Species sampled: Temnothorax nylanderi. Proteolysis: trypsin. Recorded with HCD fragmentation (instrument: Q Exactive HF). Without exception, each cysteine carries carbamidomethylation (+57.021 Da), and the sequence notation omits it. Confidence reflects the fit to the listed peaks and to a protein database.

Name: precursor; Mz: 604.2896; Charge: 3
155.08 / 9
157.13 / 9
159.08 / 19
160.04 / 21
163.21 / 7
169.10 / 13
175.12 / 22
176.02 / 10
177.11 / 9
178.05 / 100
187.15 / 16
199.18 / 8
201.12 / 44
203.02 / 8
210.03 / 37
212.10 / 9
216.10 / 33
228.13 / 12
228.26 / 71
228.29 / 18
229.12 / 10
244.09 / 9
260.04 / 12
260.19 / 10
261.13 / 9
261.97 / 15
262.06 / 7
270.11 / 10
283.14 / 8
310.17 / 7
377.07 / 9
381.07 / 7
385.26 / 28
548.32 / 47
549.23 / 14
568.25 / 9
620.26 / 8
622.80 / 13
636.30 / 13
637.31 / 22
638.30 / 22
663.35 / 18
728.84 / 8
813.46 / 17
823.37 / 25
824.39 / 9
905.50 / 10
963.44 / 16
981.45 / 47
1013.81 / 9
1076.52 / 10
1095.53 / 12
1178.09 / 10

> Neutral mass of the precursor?
Computed: 1809.847 Da. Method: (m/z − 1.00728) × 3.

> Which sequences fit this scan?
GTEFNPAIGTCDYPLR
Chance of being right: 0.99

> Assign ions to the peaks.
y4	548.32
y8	981.45
y3	385.26
y6	823.37
y1	175.12
b2	159.08
y5	663.35
y8-H2O	963.44
b5	549.23
y11-H2O^2	622.80
y9-H2O	1076.52
b3-H2O	270.11
int. NPA	283.14

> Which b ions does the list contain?
b2 and b5.